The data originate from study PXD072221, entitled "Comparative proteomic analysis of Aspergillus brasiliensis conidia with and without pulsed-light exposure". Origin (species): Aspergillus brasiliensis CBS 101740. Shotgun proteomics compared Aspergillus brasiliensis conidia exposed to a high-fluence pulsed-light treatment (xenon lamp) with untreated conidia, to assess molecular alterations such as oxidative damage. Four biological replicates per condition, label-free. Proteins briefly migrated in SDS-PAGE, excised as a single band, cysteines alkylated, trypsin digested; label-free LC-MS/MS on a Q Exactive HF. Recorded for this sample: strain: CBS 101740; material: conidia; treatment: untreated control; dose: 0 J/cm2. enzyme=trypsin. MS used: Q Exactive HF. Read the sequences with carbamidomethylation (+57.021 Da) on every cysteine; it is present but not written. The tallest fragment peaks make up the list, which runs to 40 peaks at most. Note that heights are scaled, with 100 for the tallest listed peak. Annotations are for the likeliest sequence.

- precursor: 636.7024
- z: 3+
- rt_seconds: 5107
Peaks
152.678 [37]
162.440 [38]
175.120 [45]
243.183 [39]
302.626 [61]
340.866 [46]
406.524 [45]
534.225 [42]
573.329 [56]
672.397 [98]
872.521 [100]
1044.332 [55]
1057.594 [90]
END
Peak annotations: 175.120 y1 | 573.329 y5 | 672.397 y6 | 872.521 y8 | 1057.594 y10
Peptide call: QAPILNTIGQSIVEAVVR (confidence 90%)
Mods: none
Molecular formula: C84H146N24O26
Calculated mass: 1907.0840 Da
Intensity explained: 52%
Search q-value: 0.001
From protein: Phospholipase (ASPBRDRAFT_29331, A0A1L9ULB3)
Organism: Aspergillus brasiliensis
Measured neutral mass: 1907.085 Da